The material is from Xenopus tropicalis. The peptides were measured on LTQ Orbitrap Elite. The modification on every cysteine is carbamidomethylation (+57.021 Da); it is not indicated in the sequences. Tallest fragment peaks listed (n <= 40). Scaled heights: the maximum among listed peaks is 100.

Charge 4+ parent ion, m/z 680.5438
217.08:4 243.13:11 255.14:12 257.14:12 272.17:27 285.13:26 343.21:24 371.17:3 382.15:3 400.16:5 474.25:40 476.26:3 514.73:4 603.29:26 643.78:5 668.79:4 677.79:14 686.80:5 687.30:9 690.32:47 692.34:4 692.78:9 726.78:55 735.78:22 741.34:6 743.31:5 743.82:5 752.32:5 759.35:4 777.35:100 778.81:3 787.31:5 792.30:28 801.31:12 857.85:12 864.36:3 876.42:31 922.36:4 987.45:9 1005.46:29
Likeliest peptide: HFDS[Phospho]TGRSSAEGASMIEVSSEMAPR
P(correct): 0.30
Could also be: HFDSTGRSS[Phospho]AEGASMIEVSSEMAPR - 0.25; HFDSTGRS[Phospho]SAEGASMIEVSSEMAPR - 0.25; HFDST[Phospho]GRSSAEGASMIEVSSEMAPR - 0.10
The doubt is over which residue is modified.
Observed mass: 2718.146 Da
Assigned peaks (first sequence):
| m/z | ion |
|---|---|
| 272.17 | y2 |
| 343.21 | y3 |
| 474.25 | y4 |
| 603.29 | y5 |
| 690.32 | y6 |
| 777.35 | y7 |
| 876.42 | y8 |
| 1005.46 | y9 |
| 285.13 | b2 |
| 400.16 | b3 |
| 735.78 | b14++ |
| 801.31 | b15++ |
| 857.85 | b16++ |
| 922.36 | b17++ |
| 255.14 | y2-NH3 |
| 759.35 | y7-H2O |
| 987.45 | y9-H2O |
| 382.15 | b3-H2O |
| 514.73 | b10-H3PO4++ |
| 686.80 | b14-H3PO4++ |
| 726.78 | b14-H2O++ |
| 752.32 | b15-H3PO4++ |
| 792.30 | b15-H2O++ |
| 257.14 | a2 |
| 217.08 | SE internal |
| 243.13 | IE internal |